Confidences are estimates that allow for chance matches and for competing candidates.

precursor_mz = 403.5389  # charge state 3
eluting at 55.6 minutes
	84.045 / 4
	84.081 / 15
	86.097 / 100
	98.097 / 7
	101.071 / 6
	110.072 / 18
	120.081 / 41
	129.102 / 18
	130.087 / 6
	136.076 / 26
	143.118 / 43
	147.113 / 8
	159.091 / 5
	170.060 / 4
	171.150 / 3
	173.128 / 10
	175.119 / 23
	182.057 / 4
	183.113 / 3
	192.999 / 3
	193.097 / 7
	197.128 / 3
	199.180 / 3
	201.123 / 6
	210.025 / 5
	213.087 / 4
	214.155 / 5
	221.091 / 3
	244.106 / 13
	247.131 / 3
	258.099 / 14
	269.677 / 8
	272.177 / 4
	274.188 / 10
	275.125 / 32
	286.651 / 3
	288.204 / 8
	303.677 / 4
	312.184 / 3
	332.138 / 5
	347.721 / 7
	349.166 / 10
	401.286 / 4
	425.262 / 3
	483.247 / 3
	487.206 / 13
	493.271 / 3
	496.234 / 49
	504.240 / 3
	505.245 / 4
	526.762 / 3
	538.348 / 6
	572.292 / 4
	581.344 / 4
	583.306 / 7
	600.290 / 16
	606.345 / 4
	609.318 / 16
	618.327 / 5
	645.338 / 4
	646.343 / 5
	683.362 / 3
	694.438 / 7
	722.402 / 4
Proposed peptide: HHPDLIFC[Propionamide]R
Estimated confidence: 0.90
Modified residues: propionamide on C8
Elemental formula: C54H81N17O13S
Calculated mass: 1207.5920 Da
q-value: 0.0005
Organism: Homo sapiens
Precursor neutral mass: 1207.595 Da
Residues whose order the peaks leave open: P3-D4
Fragment assignments: immonium L/I = 86.097, immonium H = 110.072, immonium F = 120.081, y1 = 175.119, internal PD = 213.087, b4++ = 244.106, a2 = 247.131, b2 = 275.125, y2-NH3 = 332.138, y2 = 349.166, b4 = 487.206, y3 = 496.234, a5 = 572.292, b5 = 600.290, y4 = 609.318, y5 = 722.402

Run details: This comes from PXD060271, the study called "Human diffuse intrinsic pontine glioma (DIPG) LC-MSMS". Sample organism: Homo sapiens. Sample conditions: material: cells; extract: anti-Flag immunoprecipitation. The protease here was trypsin. Fragmentation was carried out by HCD, with Q Exactive HF as the instrument.